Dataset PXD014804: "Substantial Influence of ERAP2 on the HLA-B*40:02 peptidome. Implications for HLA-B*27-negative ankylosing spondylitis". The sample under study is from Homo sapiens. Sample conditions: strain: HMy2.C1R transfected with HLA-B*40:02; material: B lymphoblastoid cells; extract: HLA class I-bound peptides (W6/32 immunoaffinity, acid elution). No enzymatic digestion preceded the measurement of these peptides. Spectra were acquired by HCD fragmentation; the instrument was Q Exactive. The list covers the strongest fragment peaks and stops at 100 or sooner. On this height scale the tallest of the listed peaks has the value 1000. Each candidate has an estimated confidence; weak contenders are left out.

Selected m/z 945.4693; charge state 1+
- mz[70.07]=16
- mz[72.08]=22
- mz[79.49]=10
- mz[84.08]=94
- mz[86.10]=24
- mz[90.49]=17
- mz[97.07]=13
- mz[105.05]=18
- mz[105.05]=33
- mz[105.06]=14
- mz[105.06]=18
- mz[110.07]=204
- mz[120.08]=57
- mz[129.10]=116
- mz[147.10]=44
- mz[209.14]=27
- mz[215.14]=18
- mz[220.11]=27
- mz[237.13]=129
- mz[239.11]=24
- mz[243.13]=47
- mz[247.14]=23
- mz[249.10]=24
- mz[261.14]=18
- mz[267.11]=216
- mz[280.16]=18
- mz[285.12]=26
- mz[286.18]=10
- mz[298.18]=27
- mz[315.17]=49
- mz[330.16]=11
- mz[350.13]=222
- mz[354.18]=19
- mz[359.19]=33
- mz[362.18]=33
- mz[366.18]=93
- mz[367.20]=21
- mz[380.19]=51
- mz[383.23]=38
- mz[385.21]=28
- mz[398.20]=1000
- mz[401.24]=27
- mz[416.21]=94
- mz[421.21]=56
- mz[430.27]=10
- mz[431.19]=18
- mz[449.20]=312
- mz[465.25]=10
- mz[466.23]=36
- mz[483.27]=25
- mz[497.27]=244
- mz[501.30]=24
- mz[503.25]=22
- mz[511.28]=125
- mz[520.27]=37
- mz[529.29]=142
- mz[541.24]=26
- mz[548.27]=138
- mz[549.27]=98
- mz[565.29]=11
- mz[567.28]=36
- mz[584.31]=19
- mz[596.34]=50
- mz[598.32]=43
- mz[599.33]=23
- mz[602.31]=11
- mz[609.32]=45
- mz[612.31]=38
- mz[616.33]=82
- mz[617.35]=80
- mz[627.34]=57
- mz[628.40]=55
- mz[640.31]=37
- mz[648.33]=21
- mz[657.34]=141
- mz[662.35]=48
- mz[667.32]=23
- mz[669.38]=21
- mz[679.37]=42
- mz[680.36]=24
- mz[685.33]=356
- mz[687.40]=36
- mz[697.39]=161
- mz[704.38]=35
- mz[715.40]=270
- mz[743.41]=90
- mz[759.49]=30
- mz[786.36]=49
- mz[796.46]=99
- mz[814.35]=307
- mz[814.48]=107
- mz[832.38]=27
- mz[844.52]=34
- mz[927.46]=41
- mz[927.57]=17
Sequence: SDFVVHEI (secure, 99%)
Formula: C43H64N10O14
Theoretical neutral mass: 944.4603 Da
Precursor mass error: +1.8 ppm
From protein: Pseudouridylate synthase 7 homolog (PUS7, Q96PZ0)
Organism: Homo sapiens
Order not fixed by the main ion series: S1-D2, E7-I8
Ions assigned: immonium V 72.08, immonium L/I 86.10, immonium H 110.07, immonium F 120.08, internal VH-CO 209.14, internal VH 237.13, internal HE-CO 239.11, y2-H2O 243.13, internal FV 247.14, internal HE-H2O 249.10, y2 261.14, internal HE 267.11, b3 350.13, internal VHE 366.18, y3-H2O 380.19, y3 398.20, a4 421.21, b4-H2O 431.19, b4 449.20, internal VVHE 465.25, y4 497.27, b5 548.27, y5 596.34, a6 657.34, b6-H2O 667.32, b6 685.33, y6 743.41, precursor-H2O 927.46